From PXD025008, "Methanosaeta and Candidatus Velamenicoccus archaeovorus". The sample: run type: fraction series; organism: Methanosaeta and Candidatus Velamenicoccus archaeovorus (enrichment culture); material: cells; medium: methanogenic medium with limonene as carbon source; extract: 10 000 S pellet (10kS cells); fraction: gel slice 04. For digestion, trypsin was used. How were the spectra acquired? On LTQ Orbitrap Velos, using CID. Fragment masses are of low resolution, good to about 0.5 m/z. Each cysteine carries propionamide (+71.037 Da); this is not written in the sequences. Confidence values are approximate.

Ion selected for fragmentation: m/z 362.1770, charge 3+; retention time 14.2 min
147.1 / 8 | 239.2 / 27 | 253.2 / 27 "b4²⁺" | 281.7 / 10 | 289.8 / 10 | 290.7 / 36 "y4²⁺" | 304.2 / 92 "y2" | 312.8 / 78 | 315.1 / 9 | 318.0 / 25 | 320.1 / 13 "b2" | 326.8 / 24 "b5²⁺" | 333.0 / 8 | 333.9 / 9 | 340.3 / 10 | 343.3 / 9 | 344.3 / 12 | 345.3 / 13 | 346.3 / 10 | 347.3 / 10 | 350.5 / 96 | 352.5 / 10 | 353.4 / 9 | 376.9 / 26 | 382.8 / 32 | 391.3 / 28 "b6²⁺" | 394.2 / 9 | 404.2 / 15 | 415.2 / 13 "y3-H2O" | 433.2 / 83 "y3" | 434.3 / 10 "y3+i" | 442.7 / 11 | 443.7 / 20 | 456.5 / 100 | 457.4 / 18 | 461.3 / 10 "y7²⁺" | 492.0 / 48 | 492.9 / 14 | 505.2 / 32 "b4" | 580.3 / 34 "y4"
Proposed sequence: YRGQFEER
Posterior probability: 99%
Runners-up: none found
Mods: none
Chemical formula: C47H69N15O15
Calculated mass: 1083.5098 Da
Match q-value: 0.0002